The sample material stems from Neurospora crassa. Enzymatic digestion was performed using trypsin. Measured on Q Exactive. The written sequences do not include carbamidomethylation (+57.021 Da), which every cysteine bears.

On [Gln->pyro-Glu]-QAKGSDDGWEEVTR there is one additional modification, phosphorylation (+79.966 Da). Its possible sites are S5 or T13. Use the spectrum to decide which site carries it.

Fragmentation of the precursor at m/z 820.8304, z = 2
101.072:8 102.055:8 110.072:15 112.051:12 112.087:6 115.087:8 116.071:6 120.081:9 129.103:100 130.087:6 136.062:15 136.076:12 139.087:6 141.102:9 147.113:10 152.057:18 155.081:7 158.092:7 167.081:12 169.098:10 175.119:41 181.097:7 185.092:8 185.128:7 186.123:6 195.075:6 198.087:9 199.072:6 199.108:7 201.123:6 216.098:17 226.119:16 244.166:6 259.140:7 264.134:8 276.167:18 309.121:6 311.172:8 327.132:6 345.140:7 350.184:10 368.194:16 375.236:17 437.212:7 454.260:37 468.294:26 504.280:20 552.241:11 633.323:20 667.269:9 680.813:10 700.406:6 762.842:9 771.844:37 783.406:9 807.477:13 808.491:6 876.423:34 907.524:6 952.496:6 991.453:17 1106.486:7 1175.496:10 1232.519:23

Putting the modification on S5 matches y4 at 504.280, y5 at 633.323 and y7 at 876.423; putting it on T13 does not. The site is S5: [Gln->pyro-Glu]-QAKGS[Phospho]DDGWEEVTR.

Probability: 99%
Peak assignments: 175.119 y1; 276.167 y2; 375.236 y3; 504.280 y4; 633.323 y5; 876.423 y7; 991.453 y8; 1106.486 y9; 311.172 b3; 368.194 b4; 158.092 y1-NH3; 259.140 y2-NH3; 1175.496 y10-H3PO4; 1232.519 y11-H3PO4; 680.813 y12-H3PO4(2+); 350.184 b4-H2O; 437.212 b5-H3PO4; 552.241 b6-H3PO4; 667.269 b7-H3PO4; 155.081 a2; 771.844 precursor-H3PO4(2+); 101.072 imm. Q; 102.055 imm. E; 112.087 imm. R-NH3